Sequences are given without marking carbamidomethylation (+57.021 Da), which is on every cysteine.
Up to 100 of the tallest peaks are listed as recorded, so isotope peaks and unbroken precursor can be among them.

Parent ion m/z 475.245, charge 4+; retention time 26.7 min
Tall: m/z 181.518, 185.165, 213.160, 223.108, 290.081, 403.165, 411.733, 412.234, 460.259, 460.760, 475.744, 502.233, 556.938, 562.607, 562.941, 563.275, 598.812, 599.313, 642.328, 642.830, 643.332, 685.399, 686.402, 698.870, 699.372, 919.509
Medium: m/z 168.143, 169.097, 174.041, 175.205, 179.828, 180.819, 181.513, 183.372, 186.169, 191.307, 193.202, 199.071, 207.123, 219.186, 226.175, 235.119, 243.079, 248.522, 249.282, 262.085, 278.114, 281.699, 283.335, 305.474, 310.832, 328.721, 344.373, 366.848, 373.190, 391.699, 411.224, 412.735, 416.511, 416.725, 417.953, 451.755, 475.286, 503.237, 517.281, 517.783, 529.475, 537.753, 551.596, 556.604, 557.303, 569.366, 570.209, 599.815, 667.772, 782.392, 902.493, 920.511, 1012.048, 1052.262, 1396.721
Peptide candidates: {"LVCELSYNPHGPDRLK": "confident"}
Mods: only the fixed ones | Share of listed intensity explained: 64% | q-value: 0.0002 | Protein match: Uncharacterized protein (CHLRE_01g025400v5, A0A2K3E6E5) | Residues: 4057-4072 | Residues the ladder does not order: L1-V2, G11-K16
Fragment matches: 185.165: a2; 186.169: a2+i; 207.123: int PH-28; 213.160: b2; 235.119: int PH; 262.085: int CE-28; 278.114: int YN; 290.081: int CE; 373.190: b3; 403.165: int CEL; 411.733: y7^2; 412.234: y7^2+i; 412.735: y7^2+2i; 460.259: y8^2; 460.760: y8^2+i; 502.233: b4; 503.237: b4+i; 517.281: y9^2; 517.783: y9^2+i; 562.607: y14^3; 562.941: y14^3+i; 563.275: y14^3+2i; 598.812: y10^2; 599.313: y10^2+i; 599.815: y10^2+2i; 642.328: y11^2; 642.830: y11^2+i; 643.332: y11^2+2i; 685.399: y6; 686.402: y6+i; 698.870: y12^2; 699.372: y12^2+i; 919.509: y8; 920.511: y8+i; 1396.721: y12

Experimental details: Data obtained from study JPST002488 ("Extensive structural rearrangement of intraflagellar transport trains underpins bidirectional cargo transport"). The sample under study is from Chlamydomonas reinhardtii. Sample details: strain: CC-4422 (dhc1b-3, mt+); genotype: dhc1b-3 temperature-sensitive dynein-2 heavy chain mutant; material: cilia; treatment: 34 °C for 10 hours, in situ DSSO cross-linking; medium: Tris-acetate-phosphate (TAP); extract: DSSO cross-linked peptides, size exclusion chromatography fraction; fraction: SEC C4. Digestion of the proteins employed trypsin. Note that the instrument was Orbitrap Eclipse.